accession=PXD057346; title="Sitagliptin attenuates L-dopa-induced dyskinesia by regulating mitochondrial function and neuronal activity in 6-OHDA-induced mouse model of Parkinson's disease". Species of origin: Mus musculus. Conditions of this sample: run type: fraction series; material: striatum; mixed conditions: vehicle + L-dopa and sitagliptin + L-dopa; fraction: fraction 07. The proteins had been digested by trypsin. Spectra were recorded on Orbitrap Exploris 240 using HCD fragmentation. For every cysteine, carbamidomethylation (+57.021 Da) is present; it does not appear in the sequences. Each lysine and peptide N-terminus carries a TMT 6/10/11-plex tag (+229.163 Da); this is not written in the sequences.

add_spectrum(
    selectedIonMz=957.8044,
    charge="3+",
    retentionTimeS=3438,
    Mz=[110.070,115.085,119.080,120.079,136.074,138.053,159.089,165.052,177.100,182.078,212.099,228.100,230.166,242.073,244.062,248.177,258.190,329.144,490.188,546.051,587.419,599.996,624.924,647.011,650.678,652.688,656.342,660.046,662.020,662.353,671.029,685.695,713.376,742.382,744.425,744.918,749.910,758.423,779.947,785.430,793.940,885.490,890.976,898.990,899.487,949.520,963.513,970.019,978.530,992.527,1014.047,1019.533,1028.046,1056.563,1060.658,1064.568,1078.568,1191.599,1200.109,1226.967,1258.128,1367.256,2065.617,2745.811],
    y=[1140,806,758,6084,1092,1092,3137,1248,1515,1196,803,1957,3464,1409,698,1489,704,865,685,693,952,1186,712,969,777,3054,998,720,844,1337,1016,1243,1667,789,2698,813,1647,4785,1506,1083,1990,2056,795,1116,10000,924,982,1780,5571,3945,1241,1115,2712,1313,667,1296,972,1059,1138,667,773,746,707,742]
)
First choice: KLNQNSRSEAPNWATQDSGFY, probability 99%
PTMs: only the fixed ones; Chemical formula: C120[13C]8H193N33[15N]2O40; Theoretical neutral mass: 2870.4353 Da; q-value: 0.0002; Organism: Mus musculus; Precursor neutral mass: 2870.391 Da
Ion assignments: 182.078 (y1); 329.144 (y2); 587.419 (b1); 758.423 (b9++); 793.940 (b10++); 899.487 (b12++); 992.527 (b13++); 1028.046 (b14++); 1078.568 (b15++); 1200.109 (b17++); 749.910 (b9-NH3++); 785.430 (b10-NH3++); 890.976 (b12-NH3++); 1019.533 (b14-NH3++); 1191.599 (b17-NH3++); 212.099 (int(PN)); 120.079 (imm. F); 136.074 (imm. Y); 159.089 (imm. W); 230.166 (cleaved tag)